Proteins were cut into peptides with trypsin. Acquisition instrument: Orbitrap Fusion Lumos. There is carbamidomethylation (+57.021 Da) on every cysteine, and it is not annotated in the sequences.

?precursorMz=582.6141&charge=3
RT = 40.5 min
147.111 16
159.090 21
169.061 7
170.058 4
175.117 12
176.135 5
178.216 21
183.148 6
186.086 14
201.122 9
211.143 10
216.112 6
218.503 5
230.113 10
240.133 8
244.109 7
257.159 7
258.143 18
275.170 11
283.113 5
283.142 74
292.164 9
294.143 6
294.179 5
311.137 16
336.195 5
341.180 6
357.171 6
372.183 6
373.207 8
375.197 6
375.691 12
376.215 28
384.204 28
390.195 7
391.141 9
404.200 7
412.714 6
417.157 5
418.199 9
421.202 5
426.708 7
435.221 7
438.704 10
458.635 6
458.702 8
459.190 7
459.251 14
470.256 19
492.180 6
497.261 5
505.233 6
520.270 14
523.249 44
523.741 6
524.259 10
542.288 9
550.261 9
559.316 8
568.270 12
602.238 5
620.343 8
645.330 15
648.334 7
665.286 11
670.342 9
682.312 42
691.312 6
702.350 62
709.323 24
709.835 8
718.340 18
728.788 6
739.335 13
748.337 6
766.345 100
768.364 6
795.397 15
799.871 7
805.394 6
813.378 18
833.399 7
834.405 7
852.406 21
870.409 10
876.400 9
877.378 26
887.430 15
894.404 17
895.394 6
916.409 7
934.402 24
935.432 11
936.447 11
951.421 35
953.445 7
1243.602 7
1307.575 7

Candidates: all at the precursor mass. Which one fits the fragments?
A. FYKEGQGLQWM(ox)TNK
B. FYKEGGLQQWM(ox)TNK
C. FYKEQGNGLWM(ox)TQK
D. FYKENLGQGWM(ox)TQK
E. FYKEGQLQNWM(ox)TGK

Answer: D (FYKENLGQGWM(ox)TQK). The number of matched b and y ions is 6 for A, 8 for B, 9 for C, 15 for D and 5 for E.

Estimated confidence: confident, 99%
Peaks accounted for:
147.111 → y1 +K
275.170 → y2 +Q
376.215 → y3 +T
523.249 → y4 +M(ox)
709.323 → y5 +W
766.345 → y6 +G
894.404 → y7 +Q
951.421 → y8 +G
1307.575 → y11 +ENL
718.340 → y12 2+ +K
799.871 → y13 2+ +Y
311.137 → b2 +FY
568.270 → b4 +KE
682.312 → b5 +N
795.397 → b6 +L
852.406 → b7 +G
426.708 → b7 2+
257.159 → y2-H2O
258.143 → y2-NH3
459.251 → y4-CH4SO
505.233 → y4-H2O
645.330 → y5-CH4SO
691.312 → y5-H2O
702.350 → y6-CH4SO
748.337 → y6-H2O
876.400 → y7-H2O
877.378 → y7-NH3
438.704 → y7-H2O 2+
887.430 → y8-CH4SO
934.402 → y8-NH3
709.835 → y12-NH3 2+
550.261 → b4-H2O
665.286 → b5-NH3
834.405 → b7-H2O
418.199 → b7-NH3 2+
283.142 → a2
186.086 → internal GQ
292.164 → internal YK
357.171 → internal ENL
372.183 → internal KEN
391.141 → internal GWM(ox)
421.202 → internal YKE
159.090 → imm(W)